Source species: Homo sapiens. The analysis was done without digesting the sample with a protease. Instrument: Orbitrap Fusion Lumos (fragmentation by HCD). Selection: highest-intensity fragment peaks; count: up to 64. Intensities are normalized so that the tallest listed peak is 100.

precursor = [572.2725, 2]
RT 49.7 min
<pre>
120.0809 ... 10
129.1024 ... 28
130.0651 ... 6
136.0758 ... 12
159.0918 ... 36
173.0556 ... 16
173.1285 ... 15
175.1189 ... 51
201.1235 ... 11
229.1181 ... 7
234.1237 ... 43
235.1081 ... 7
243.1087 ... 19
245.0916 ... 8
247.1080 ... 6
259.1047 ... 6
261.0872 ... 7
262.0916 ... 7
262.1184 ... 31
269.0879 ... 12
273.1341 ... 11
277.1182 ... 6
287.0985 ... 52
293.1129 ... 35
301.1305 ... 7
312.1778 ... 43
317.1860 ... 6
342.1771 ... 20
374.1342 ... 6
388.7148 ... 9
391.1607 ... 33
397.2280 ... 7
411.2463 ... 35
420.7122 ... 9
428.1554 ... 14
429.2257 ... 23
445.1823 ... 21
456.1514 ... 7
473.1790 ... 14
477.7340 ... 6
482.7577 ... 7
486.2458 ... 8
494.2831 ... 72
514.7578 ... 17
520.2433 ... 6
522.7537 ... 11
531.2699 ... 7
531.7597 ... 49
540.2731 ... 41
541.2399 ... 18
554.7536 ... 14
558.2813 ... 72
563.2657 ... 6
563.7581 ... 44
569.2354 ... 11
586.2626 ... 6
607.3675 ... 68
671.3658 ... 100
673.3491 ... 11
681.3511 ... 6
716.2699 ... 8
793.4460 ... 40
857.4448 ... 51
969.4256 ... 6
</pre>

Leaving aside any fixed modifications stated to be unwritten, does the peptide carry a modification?
Yes, this peptide carries oxidation on M6.

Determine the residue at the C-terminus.
R = arginine.

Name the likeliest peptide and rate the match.
1. DGNWLM(ox)VHR - secure, 99%

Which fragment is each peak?
y1 (175.12); y2 (312.18); y3 (411.25); y4 (558.28); y5 (671.37); y6 (857.44); y6(2+) (429.23); y7(2+) (486.25); y8(2+) (514.76); b2 (173.06); b3 (287.10); b4 (473.18); b5 (586.26); b8 (969.43); y4-64 (494.28); y4-18 (540.27); y5-64 (607.37); y6-64 (793.45); y6-64(2+) (397.23); y6-17(2+) (420.71); y7-17(2+) (477.73); y8-64(2+) (482.76); b3-18 (269.09); b4-17 (456.15); b5-17 (569.24); b6-17 (716.27); a3 (259.10); a4 (445.18); precursor-18(2+) (563.27); precursor-17(2+) (563.76); internal NW-28 (273.13); internal NW (301.13); Imm-W (159.09)

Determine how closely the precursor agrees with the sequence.
From the calculated m/z, 572.2718, an error of +1.2 ppm follows.